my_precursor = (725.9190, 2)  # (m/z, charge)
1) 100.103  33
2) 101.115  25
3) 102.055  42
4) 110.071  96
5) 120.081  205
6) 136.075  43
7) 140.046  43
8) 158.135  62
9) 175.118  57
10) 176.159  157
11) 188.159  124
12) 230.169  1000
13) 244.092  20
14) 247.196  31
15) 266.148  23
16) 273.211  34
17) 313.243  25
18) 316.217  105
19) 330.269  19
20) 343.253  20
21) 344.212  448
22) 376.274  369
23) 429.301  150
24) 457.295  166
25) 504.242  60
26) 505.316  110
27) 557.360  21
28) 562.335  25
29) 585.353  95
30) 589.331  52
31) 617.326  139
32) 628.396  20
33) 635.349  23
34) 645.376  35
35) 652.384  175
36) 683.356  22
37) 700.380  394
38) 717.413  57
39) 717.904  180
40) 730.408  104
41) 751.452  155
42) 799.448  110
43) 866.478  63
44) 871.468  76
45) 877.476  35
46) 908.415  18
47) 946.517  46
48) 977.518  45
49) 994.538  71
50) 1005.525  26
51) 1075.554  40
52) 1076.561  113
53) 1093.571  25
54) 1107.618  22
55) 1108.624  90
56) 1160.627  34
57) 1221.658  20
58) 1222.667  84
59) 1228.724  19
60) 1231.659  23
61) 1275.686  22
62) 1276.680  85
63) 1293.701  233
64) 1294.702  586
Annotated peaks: 230.17 (intact tag), 344.21 (b1), 700.38 (b4), 376.27 (y1), 120.08 (Imm-F), 652.38 (y3), 457.30 (b2), 751.45 (y4), 429.30 (a2), 799.45 (b5), 505.32 (y2), 316.22 (a1), 585.35 (b3), 994.54 (y6), 866.48 (y5), 946.52 (b6), 977.52 (y6-17), 102.06 (Imm-E), 1075.55 (b7), 683.36 (b4-17), 1107.62 (y7), 557.36 (a3), 244.09 (int QD)
Suggested sequence: [TMT6plex]-NIQDVFEK[TMT6plex]
How sure: 99%
Modified residues: a TMT 6/10/11-plex tag on the N-terminus and a TMT 6/10/11-plex tag on K8
Elemental formula: C60[13C]8H109N13[15N]2O19
Monoisotopic mass: 1449.8233 Da
Precursor error: +0.1 ppm
Matched intensity: 57%
Backbone bonds with an ion: 7 of 7
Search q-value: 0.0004
Measured neutral mass: 1449.823 Da

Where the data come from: The biological material was derived from Nematostella vectensis. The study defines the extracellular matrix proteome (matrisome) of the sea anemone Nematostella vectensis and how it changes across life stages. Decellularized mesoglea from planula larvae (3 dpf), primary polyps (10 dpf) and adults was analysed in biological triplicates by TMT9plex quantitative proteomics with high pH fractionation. The sample: material: decellularized mesoglea (extracellular matrix). The digestion used trypsin. Tandem mass spectra were obtained on Q Exactive.